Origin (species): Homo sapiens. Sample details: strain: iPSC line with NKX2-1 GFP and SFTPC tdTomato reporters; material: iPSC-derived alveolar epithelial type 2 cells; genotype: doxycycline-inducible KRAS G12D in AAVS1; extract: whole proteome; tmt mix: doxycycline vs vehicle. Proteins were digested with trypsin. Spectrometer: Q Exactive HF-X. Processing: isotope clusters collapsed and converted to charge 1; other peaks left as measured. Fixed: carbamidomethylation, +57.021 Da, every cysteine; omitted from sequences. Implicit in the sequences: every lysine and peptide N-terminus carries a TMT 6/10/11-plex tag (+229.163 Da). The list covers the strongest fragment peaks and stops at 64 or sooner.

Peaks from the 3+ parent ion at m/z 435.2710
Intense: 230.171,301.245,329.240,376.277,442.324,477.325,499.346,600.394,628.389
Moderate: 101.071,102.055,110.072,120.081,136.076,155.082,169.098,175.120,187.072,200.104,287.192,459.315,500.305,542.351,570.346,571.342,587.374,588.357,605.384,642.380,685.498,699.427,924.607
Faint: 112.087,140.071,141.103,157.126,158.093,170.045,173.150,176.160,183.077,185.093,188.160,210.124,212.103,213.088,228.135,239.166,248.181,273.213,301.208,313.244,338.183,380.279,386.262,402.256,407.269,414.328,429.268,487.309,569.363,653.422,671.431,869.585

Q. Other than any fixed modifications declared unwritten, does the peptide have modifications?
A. Negative.

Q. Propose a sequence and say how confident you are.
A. VLGEAQTK 99%

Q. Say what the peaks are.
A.
- y1+, 376.277
- y2+, 477.325
- y2++, 239.166
- y3+, 605.384
- b1+, 329.240
- b2+, 442.324
- b3+, 499.346
- b4+, 628.389
- b5+, 699.427
- y2-H2O+, 459.315
- y3-H2O+, 587.374
- y3-NH3+, 588.357
- a1+, 301.245
- a2+, 414.328
- a4+, 600.394
- a5+, 671.431
- parent-H2O+++, 429.268
- int. GE, 187.072
- int. AQ, 200.104
- imm(Q), 101.071
- imm(E), 102.055
- intact tag, 230.171

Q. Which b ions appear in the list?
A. b1, b2, b3, b4 and b5.